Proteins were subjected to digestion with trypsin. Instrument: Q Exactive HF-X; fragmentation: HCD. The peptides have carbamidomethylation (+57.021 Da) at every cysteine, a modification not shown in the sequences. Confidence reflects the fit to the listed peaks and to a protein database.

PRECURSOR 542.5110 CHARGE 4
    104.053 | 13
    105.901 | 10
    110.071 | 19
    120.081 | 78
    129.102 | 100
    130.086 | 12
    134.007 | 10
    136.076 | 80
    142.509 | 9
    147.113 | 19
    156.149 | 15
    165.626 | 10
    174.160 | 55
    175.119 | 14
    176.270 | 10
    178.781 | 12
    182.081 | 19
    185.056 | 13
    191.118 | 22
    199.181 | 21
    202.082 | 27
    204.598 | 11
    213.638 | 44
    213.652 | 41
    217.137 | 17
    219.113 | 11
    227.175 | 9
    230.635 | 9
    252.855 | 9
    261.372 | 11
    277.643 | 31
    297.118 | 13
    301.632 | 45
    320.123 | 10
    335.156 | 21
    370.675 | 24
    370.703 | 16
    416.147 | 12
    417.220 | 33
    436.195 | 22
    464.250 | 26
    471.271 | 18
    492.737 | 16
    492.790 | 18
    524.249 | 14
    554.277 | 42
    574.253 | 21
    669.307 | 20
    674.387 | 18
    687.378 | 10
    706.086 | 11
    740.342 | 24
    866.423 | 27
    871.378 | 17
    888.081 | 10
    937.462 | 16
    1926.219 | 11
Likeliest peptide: SNYEADKYVLIMAN(deam)HGGGAR
Assignment confidence: strong, 90%
Could also be: none found
Calculated mass: 2166.0164 Da
Bonds covered: 8 of 19
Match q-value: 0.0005
Neutral mass: 2166.015 Da
Order not fixed by the main ion series: S1-N2, Y3-L10, G16-A19
Fragment ions: 136.076 Y immonium, 554.277 y6, 417.220 y5, 277.643 y6^2+, 202.082 b2, 740.342 y8, 370.675 y8^2+, 436.195 y9^2+, 335.156 y7^2+, 669.307 y7, 110.071 H immonium, 871.378 y9, 492.737 y10^2+, 175.119 y1, 185.056 b2-NH3, 104.053 M immonium